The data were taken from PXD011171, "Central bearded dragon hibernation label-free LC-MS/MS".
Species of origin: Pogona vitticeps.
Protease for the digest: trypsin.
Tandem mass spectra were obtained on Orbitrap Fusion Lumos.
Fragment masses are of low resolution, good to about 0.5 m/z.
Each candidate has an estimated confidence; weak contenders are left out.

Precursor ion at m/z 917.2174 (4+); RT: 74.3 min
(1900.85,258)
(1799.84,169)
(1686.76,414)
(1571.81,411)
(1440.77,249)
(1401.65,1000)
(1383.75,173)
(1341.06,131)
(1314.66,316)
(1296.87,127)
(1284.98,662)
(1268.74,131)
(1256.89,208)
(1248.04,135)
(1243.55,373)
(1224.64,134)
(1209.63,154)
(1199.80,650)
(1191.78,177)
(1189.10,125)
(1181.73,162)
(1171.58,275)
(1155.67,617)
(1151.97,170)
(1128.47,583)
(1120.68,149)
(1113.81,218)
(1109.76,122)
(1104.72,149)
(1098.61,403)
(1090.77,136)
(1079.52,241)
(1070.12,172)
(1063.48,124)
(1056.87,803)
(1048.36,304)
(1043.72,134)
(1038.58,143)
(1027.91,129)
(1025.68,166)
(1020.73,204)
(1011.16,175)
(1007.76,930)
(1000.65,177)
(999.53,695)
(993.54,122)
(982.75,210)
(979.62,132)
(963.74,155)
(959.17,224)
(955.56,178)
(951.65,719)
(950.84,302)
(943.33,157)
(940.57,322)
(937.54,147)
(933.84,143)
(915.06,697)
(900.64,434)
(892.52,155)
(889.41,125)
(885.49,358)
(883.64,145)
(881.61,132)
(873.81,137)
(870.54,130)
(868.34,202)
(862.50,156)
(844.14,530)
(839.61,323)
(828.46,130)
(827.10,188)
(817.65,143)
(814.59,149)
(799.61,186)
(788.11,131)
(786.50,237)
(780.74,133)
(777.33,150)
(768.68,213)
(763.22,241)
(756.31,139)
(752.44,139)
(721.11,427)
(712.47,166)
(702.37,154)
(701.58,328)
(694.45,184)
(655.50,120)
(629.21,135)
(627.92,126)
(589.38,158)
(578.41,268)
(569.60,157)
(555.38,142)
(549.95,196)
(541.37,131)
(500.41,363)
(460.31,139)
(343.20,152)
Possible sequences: {"LSDGGKAANANVGIGDIVLTIDGISADGMTHLEAQNK": "confident"}
Matched intensity: 56% | Order not fixed by the main ion series: L1-N9, G15-D16, G23-I24, G28-M29, H31-L32, A34-K37
Peak assignments:
* 460.31 = y4
* 500.41 = b11(2+)
* 549.95 = b12(2+)
* 578.41 = b13(2+)
* 589.38 = y5
* 701.58 = y13(2+)
* 721.11 = b16(2+)
* 786.50 = a9 or y15(2+)
* 814.59 = b9
* 827.10 = b18(2+)
* 839.61 = y7
* 844.14 = y16(2+)
* 883.64 = b19(2+)
* 885.49 = b10
* 900.64 = y17(2+)
* 940.57 = y8
* 950.84 = y18(2+)
* 999.53 = b11
* 1000.65 = b11 isotope
* 1007.76 = y19(2+)
* 1048.36 = b22(2+)
* 1056.87 = y20(2+)
* 1098.61 = b12
* 1113.81 = y21(2+)
* 1128.47 = y10
* 1155.67 = b13
* 1199.80 = y23(2+)
* 1243.55 = y11
* 1268.74 = b14
* 1284.98 = y25(2+)
* 1314.66 = y12
* 1401.65 = y13
* 1440.77 = b16
* 1571.81 = y15
* 1686.76 = y16
* 1799.84 = y17
* 1900.85 = y18